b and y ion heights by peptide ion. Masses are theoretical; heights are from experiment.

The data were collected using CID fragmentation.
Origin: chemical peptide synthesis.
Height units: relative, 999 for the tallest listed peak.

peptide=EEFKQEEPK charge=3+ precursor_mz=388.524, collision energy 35
- 147.113=5 y1
- 187.108=5 y3(2+)
- 244.166=201 y2
- 251.629=20 y4(2+)
- 259.092=35 b2
- 315.658=268 y5(2+)
- 331.661=9 b5(2+)
- 373.208=273 y3
- 379.706=999 y6(2+)
- 396.182=2 b6(2+)
- 406.161=1 b3
- 453.240=545 y7(2+)
- 460.703=40 b7(2+)
- 502.251=199 y4
- 534.256=17 b4
- 630.309=29 y5
- 662.314=4 b5
- 758.404=1 y6
- 791.357=1 b6
- 920.400=1 b7

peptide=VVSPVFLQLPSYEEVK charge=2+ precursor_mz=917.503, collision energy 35
- 286.176=9 b3
- 375.224=13 y3
- 383.229=13 b4
- 482.297=30 b5
- 504.266=27 y4
- 603.324=2 y10(2+)
- 629.366=71 b6
- 667.330=20 y5
- 676.858=16 y11(2+)
- 726.393=8 y12(2+)
- 742.450=117 b7
- 754.362=29 y6
- 774.919=903 y13(2+)
- 818.435=454 y14(2+)
- 851.415=999 y7
- 867.969=15 y15(2+)
- 870.508=165 b8
- 964.499=465 y8
- 983.592=350 b9
- 1080.645=11 b10
- 1092.557=370 y9
- 1167.677=6 b11
- 1205.641=271 y10
- 1330.741=21 b12
- 1352.710=220 y11
- 1451.778=19 y12
- 1459.783=20 b13
- 1548.831=55 y13
- 1588.826=14 b14
- 1635.863=43 y14
- 1687.894=24 b15
- 1734.931=1 y15

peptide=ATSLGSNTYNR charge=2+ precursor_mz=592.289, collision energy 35
- 173.092=21 b2
- 175.119=13 y1
- 260.124=23 b3
- 289.162=53 y2
- 334.162=2 y5(2+)
- 373.208=88 b4
- 406.188=8 y7(2+)
- 430.230=48 b5
- 452.225=91 y3
- 462.730=57 y8(2+)
- 506.246=421 y9(2+)
- 517.262=39 b6
- 553.273=144 y4
- 556.770=85 y10(2+)
- 631.305=16 b7
- 667.316=147 y5
- 732.352=26 b8
- 754.348=269 y6
- 811.369=999 y7
- 895.416=20 b9
- 924.453=98 y8
- 1009.458=34 b10
- 1011.485=148 y9